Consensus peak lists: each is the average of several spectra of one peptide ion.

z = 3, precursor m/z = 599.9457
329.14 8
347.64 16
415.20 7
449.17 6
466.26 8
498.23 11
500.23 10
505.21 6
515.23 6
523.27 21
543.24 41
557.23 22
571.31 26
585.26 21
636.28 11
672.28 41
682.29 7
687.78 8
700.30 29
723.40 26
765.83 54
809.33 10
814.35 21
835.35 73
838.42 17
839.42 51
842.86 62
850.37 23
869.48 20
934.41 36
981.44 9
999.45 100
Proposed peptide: LGPMQEAHVYSSENVH
Certainty: 0.99
Calculated mass: 1796.8152 Da | Cleavages seen: 10 of 15
Assignments:
329.14 8 int(QEA)
347.64 16 ?
415.20 7 ?
449.17 6 ?
466.26 8 ?
498.23 11 y4+
500.23 10 ?
505.21 6 ?
515.23 6 ?
523.27 21 ?
543.24 41 y14+++
557.23 22 int(PMQEA)
571.31 26 ?
585.26 21 y5+
636.28 11 y11++
672.28 41 y6+
682.29 7 ?
687.78 8 ?
700.30 29 y12++
723.40 26 ?
765.83 54 y13++
809.33 10 ?
814.35 21 y14++
835.35 73 y7+
838.42 17 ?
839.42 51 ?
842.86 62 y15++
850.37 23 ?
869.48 20 ?
934.41 36 y8+
981.44 9 ?
999.45 100 ?

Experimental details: This sample is of Zea mays origin. The experiment used CID for fragmentation.